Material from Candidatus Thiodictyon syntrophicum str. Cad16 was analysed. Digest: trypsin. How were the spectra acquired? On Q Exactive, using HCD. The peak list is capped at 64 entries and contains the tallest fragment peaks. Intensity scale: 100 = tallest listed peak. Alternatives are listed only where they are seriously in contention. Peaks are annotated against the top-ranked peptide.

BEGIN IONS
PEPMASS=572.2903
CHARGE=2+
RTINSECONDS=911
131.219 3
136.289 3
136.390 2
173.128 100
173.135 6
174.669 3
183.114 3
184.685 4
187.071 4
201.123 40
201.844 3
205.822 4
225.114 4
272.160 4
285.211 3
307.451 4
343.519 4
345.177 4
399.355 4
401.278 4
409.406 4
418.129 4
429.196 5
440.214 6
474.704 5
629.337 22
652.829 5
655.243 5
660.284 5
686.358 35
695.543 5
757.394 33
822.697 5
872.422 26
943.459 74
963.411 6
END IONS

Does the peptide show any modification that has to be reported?
No, none to report.

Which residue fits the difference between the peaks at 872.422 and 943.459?
The spacing of 71.037 matches alanine (A), whose residue mass is 71.037.

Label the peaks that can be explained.
345.177	y4
629.337	y7
686.358	y8
757.394	y9
872.422	y10
943.459	y11
201.123	b2
272.160	b3
183.114	b2-H2O
440.214	b5-H2O
173.128	a2
187.071	int AD

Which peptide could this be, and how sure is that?
TVADAGGARPGAT
Probability: 0.99

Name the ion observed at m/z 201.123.
The peak at m/z 201.123 is b2: the first 2 residues (TV), charge 1+.

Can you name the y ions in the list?
y4, y7, y8, y9, y10 and y11.

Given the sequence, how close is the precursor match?
Error -1.7 ppm vs. calculated m/z 572.2913.

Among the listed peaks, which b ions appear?
b2 and b3.